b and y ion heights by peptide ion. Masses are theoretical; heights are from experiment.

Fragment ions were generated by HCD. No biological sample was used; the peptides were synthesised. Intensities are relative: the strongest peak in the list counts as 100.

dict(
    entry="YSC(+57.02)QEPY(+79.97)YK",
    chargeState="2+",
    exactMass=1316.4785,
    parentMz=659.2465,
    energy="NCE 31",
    msms=[
    (147.113, 6, "y1"),
    (251.103, 10, "b2"),
    (310.176, 7, "y2"),
    (325.633, 2, "y4++"),
    (390.154, 1, "y5++"),
    (411.133, 4, "b3"),
    (534.199, 16, "y7++"),
    (539.192, 2, "b4"),
    (553.206, 7, "y3"),
    (577.715, 3, "y8++"),
    (650.259, 100, "y4"),
    (668.234, 3, "b5"),
    (779.301, 8, "y5"),
    (1067.390, 8, "y7"),
    (1154.422, 19, "y8")
]
)

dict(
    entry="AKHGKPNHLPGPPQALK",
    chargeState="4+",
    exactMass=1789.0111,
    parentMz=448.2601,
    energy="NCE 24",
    msms=[
    (147.113, 2, "y1"),
    (200.139, 4, "b2"),
    (261.661, 1, "b5++"),
    (278.676, 1, "y5++"),
    (327.203, 13, "y6++"),
    (328.523, 6, "b9+++"),
    (331.234, 3, "y3"),
    (360.874, 2, "b10+++"),
    (379.881, 10, "b11+++"),
    (404.240, 17, "y8++"),
    (412.232, 5, "b12+++"),
    (435.738, 12, "b8++"),
    (459.293, 4, "y4"),
    (487.269, 2, "b14+++"),
    (492.280, 28, "b9++"),
    (530.967, 7, "y15+++"),
    (556.345, 53, "y5"),
    (569.317, 100, "b11++"),
    (617.844, 2, "b12++"),
    (634.859, 1, "y12++"),
    (653.398, 5, "y6"),
    (710.420, 5, "y7"),
    (765.918, 1, "b15++"),
    (807.472, 9, "y8")
]
)

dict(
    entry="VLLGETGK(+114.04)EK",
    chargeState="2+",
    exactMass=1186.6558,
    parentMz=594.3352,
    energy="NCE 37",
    msms=[
    (147.113, 2, "y1"),
    (213.160, 80, "b2"),
    (276.155, 5, "y2"),
    (326.244, 2, "b3"),
    (383.265, 1, "b4"),
    (488.259, 2, "y8++"),
    (518.293, 16, "y3"),
    (575.315, 31, "y4"),
    (676.362, 49, "y5"),
    (805.405, 18, "y6"),
    (862.427, 100, "y7"),
    (975.511, 69, "y8"),
    (1088.595, 6, "y9")
]
)

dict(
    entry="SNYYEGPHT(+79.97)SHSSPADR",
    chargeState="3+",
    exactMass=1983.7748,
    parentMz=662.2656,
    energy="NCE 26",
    msms=[
    (175.119, 12, "y1"),
    (202.082, 79, "b2"),
    (365.146, 35, "b3"),
    (385.183, 7, "y7++"),
    (428.699, 6, "y8++"),
    (458.236, 10, "y4"),
    (528.209, 10, "b4"),
    (545.268, 11, "y5"),
    (587.735, 7, "y10++"),
    (632.300, 17, "y6"),
    (636.262, 24, "y11++"),
    (657.251, 23, "b5"),
    (664.773, 89, "y12++"),
    (729.294, 44, "y13++"),
    (769.359, 7, "y7"),
    (810.826, 100, "y14++"),
    (811.326, 55, "b7"),
    (856.391, 6, "y8"),
    (892.357, 69, "y15++")
]
)

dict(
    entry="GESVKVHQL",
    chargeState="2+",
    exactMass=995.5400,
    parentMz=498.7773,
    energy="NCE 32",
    msms=[
    (132.102, 17, "y1"),
    (187.071, 100, "b2"),
    (260.160, 30, "y2"),
    (274.103, 52, "b3"),
    (312.695, 20, "y5++"),
    (362.229, 17, "y6++"),
    (369.201, 22, "b7++"),
    (397.219, 84, "y3"),
    (405.745, 45, "y7++"),
    (433.230, 69, "b8++"),
    (470.267, 8, "y8++"),
    (496.288, 26, "y4"),
    (600.335, 30, "b6"),
    (624.383, 82, "y5"),
    (723.451, 29, "y6"),
    (737.394, 93, "b7"),
    (810.483, 57, "y7")
]
)